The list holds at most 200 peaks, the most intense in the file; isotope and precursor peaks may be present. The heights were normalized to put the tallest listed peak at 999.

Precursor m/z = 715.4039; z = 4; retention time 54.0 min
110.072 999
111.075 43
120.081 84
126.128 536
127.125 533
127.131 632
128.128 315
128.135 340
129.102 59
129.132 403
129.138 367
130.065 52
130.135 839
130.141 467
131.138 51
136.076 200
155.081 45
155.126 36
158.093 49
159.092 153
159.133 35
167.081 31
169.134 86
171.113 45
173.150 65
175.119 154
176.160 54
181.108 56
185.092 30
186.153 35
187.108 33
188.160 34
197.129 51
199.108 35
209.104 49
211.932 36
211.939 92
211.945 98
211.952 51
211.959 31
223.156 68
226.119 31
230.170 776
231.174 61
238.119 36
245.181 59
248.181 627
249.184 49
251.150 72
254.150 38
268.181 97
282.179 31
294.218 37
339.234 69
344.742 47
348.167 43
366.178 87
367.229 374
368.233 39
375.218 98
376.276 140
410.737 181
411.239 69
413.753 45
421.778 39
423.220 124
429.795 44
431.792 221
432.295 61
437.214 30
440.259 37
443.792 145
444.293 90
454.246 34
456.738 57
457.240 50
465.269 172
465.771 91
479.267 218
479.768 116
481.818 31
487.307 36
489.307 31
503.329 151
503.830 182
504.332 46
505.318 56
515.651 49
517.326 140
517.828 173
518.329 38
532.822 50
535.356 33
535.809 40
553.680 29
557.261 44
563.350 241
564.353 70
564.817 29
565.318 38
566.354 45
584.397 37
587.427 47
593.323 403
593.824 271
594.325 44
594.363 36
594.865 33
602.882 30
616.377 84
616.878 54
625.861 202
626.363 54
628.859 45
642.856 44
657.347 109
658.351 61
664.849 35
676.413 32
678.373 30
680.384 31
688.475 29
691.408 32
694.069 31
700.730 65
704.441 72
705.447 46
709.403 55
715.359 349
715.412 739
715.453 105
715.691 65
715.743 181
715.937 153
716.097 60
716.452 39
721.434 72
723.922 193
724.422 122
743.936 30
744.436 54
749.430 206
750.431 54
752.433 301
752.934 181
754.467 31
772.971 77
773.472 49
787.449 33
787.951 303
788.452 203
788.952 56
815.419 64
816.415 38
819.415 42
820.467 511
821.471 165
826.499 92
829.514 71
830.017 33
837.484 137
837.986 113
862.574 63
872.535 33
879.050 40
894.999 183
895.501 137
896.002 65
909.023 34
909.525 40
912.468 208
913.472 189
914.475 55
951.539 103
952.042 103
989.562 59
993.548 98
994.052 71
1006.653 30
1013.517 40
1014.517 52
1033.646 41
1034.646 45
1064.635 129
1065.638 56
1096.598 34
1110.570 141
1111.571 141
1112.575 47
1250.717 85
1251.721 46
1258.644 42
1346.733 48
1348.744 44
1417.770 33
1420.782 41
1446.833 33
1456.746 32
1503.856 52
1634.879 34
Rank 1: [TMT6plex]-HPVWAHLDVAGPVWSDK[TMT6plex]EK[TMT6plex]
Estimated probability: 0.99
Other possibilities: n/a
Monoisotopic mass: 2857.5848 Da; Precursor error: +0.6 ppm; Cleavages seen: 16 of 18; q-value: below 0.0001
What each peak is: 110.07: imm. H; 111.08: imm. H isotope; 126.13: reporter ion; 127.13: reporter ion; 127.13: reporter ion; 128.13: reporter ion; 128.14: reporter ion; 129.13: reporter ion; 129.14: reporter ion; 130.14: reporter ion; 130.14: reporter ion; 131.14: reporter ion; 155.08: internal-GP; 159.09: imm. W; 169.13: internal-PV-28; 171.11: internal-VA; 181.11: internal-AH-28; 197.13: internal-PV; 209.10: internal-AH; 223.16: internal-HL-28; 226.12: internal-AGP; 230.17: intact tag; 231.17: intact tag isotope; 251.15: internal-HL; 254.15: internal-GPV; 282.18: b3^2; 339.23: a1; 366.18: internal-HLD; 367.23: b1; 368.23: b1 isotope; 375.22: b4^2; 376.28: y1; 410.74: b5^2; 411.24: b5^2 isotope; 431.79: y3^2; 432.30: y3^2 isotope; 437.21: internal-AHLD; 454.25: internal-PVWA; 479.27: b6^2; 479.77: b6^2 isotope; 487.31: y2-18; 489.31: y4^2; 505.32: y2; 532.82: y5^2; 535.36: a3; 535.81: b7^2; 563.35: b3; 564.35: b3 isotope; 593.32: b8^2; 593.82: b8^2 isotope; 594.33: b8^2 2nd isotope; 625.86: y6^2; 626.36: y6^2 isotope; 642.86: b9^2; 678.37: b10^2; 680.38: y14^3; 721.43: a4; 723.92: y8^2; 724.42: y8^2 isotope; 749.43: b4; 750.43: b4 isotope; 752.43: y9^2; 752.93: y9^2 isotope; 787.95: y10^2; 788.45: y10^2 isotope; 788.95: y10^2 2nd isotope; 820.47: b5; 821.47: b5 isotope; 837.48: y11^2; 837.99: y11^2 isotope; 862.57: y3; 895.00: y12^2; 895.50: y12^2 isotope; 896.00: y12^2 2nd isotope; 951.54: y13^2; 952.04: y13^2 isotope; 1064.64: y5; 1065.64: y5 isotope; 1250.72: y6; 1251.72: y6 isotope; 1446.83: y8; 1503.86: y9

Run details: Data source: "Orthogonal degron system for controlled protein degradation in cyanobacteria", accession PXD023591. The sample was taken from Synechococcus elongatus PCC 7942 = FACHB-805. Proteins were digested with trypsin.